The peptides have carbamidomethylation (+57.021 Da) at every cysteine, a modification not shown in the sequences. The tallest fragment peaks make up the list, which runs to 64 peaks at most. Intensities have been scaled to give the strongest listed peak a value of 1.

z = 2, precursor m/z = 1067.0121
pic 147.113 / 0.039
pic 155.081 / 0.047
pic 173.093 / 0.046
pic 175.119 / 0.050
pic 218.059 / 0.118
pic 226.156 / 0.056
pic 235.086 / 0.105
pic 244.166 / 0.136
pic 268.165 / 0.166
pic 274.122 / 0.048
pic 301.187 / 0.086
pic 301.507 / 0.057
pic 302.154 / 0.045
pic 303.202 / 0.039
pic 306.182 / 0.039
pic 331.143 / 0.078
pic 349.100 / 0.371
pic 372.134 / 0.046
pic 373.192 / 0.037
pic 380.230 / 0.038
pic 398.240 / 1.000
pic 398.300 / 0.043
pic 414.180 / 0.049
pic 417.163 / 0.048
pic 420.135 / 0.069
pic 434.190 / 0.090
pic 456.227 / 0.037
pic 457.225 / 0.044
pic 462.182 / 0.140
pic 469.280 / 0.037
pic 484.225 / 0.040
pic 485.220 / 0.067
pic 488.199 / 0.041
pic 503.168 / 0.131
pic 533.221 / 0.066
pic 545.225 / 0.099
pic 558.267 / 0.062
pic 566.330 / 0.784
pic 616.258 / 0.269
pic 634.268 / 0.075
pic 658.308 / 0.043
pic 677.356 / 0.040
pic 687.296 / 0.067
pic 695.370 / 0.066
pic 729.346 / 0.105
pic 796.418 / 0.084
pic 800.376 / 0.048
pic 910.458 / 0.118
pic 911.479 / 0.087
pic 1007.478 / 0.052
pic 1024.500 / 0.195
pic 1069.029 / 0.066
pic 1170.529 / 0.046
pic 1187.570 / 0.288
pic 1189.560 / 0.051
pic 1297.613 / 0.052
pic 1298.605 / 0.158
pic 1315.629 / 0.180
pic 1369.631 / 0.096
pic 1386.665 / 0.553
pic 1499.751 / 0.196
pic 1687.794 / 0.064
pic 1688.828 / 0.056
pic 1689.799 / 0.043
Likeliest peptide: ATICGMIAQYNNTEPAPGPK (prob. 99%)
Elemental formula: C91H145N25O30S2 | Monoisotopic mass: 2132.0031 Da | Explained intensity: 79% | Backbone bonds with an ion: 16 of 19 | Precursor neutral mass: 2132.010 Da | Order not shown by the fragments: A1-T2, I3-C4, G5-M6
Marked peaks:
147.113 y1
155.081 b2-H2O
173.093 b2
218.059 CG internal
226.156 y2-H2O
244.166 y2
268.165 b3-H2O
274.122 IC internal
301.187 y3
302.154 GMI internal
331.143 ICG internal
349.100 CGM internal
373.192 GMIA internal
380.230 y4-H2O
398.240 y4
462.182 ICGM internal
469.280 y5
485.220 b5-H2O
566.330 y6
616.258 b6-H2O
634.268 b6
677.356 y7-H2O
695.370 y7
729.346 b7-H2O
796.418 y8
800.376 b8-H2O
910.458 y9
1007.478 y10-NH3
1024.500 y10
1170.529 y11-NH3
1187.570 y11
1297.613 y12-H2O
1298.605 y12-NH3
1315.629 y12
1369.631 y13-NH3
1386.665 y13
1499.751 y14
1687.794 y16

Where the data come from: The sample material stems from Streptomyces peucetius subsp. caesius. Biomass lysed in SDS buffer, chloroform-methanol precipitation, RapiGest, DTT/iodoacetamide, trypsin digestion, StageTip C18 desalting; nanoLC (HSS T3 C18) on Q Exactive HF, positive DDA, MaxQuant LFQ. The digesting enzyme was trypsin. How were the spectra acquired? On Q Exactive HF, using HCD.